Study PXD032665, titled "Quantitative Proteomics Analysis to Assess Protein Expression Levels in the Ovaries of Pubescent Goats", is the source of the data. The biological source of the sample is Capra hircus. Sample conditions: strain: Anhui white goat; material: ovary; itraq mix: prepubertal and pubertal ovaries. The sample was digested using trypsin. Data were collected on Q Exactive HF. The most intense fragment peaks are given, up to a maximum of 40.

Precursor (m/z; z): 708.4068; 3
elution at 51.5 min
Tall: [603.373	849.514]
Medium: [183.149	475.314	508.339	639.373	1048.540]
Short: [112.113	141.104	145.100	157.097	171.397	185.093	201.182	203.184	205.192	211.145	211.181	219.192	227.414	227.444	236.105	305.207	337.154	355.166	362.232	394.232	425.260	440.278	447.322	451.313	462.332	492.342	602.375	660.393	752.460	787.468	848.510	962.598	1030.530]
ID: [iTRAQ8plex]-GLQPSC[Carbamidomethyl]TIIPLM[Carbamidomethyl]K[iTRAQ8plex]
Confidence in the match: 0.90
Modifications: an iTRAQ 8-plex tag on the N-terminus, carbamidomethylation on C6, carbamidomethylation on M12 and an iTRAQ 8-plex tag on K13
Elemental formula: C80[13C]14H163N23[15N]2O25S2
Theoretical neutral mass: 2122.2104 Da
Mass error: -5.6 ppm
Matched intensity: 68%
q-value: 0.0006
Observed mass: 2122.199 Da
Assigned peaks:
y4 849.514
b3 603.373
y2 639.373
int(IP-CO) 183.149
b2 475.314
b7 1048.540
int(IP) 211.145
b7-H2O 1030.530
y1 451.313
y3 752.460
b1 362.232
int(PS) 185.093
y4++ 425.260
int(PS-CO) 157.097
y5 962.598
a2 447.322
b5 787.468